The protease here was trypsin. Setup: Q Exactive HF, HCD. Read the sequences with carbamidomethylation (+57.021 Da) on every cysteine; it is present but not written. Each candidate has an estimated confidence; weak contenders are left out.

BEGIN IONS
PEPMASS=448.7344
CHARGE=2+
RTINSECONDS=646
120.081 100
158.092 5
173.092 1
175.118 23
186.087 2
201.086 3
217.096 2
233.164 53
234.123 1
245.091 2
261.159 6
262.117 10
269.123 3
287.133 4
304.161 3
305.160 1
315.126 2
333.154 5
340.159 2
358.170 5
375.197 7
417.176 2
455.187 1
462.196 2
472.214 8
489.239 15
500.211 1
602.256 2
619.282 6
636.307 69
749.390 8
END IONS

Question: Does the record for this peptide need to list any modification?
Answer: No, there is none to report.

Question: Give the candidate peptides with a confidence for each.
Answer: FIFNAER
How sure: near certain

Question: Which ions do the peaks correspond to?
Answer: F immonium = 120.081, y1-17 = 158.092, int AE-28 = 173.092, y1 = 175.118, int NA = 186.087, int AE = 201.086, a2 = 233.164, int FN-28 = 234.123, b2 = 261.159, int FN = 262.117, y2-17 = 287.133, y2 = 304.161, int NAE = 315.126, int FNA = 333.154, y3-17 = 358.170, y3 = 375.197, int FNAE = 462.196, y4-17 = 472.214, y4 = 489.239, y5-17 = 619.282, y5 = 636.307, y6 = 749.390